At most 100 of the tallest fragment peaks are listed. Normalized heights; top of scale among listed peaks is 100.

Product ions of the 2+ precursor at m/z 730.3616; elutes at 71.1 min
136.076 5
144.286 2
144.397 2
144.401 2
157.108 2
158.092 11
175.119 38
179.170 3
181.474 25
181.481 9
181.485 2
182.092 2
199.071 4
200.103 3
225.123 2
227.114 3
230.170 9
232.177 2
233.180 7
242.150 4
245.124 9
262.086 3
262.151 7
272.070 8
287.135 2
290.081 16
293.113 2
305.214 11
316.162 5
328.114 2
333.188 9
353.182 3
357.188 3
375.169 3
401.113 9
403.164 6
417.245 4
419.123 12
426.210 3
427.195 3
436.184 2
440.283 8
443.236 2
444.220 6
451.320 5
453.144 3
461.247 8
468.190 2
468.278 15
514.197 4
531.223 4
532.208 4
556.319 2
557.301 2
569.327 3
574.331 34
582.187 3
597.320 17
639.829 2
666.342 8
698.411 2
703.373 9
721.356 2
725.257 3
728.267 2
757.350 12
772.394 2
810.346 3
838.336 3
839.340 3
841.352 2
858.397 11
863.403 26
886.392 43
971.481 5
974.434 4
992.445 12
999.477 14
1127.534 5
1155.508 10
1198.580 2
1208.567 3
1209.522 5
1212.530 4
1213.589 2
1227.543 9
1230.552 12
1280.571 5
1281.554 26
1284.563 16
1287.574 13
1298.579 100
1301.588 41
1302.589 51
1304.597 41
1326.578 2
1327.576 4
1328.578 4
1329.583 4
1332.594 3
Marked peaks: 886.392: b4, 175.119: y1, 574.331: y5, 863.403: y7, 597.320: b2, 468.278: b1, 999.477: b5, 419.123: EC[Carbamidomethyl]E internal, 992.445: y8, 757.350: b3, 305.214: intact tag, 158.092: y1-NH3, 858.397: a4, 401.113: EC[Carbamidomethyl]E-H2O internal, 245.124: y2-NH3, 333.188: y3, 703.373: y6, 461.247: y4, 440.283: a1, 262.151: y2, 403.164: C[Carbamidomethyl]EI internal, 444.220: y4-NH3, 1127.534: b6, 136.076: immonium Y, 316.162: y3-NH3, 971.481: a5, 531.223: C[Carbamidomethyl]EIQ internal, 532.208: EC[Carbamidomethyl]EI internal, 974.434: y8-H2O, 569.327: a2, 157.108: y1-H2O, 287.135: QAS internal, 721.356: prec-H2O(2+), 556.319: y5-H2O, 1198.580: b7, 557.301: y5-NH3, 443.236: y4-H2O
Proposed peptide: [TMTpro]-YEC[Carbamidomethyl]EIQASR
Est. probability: 0.99
Modifications: a TMTpro tag on the N-terminus and carbamidomethylation on C3; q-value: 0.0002; Residues whose order the peaks leave open: none

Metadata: The study's record names Homo sapiens and Mus musculus. The enzyme used for digestion was trypsin. Fragment spectra were generated by HCD and measured on Orbitrap Eclipse.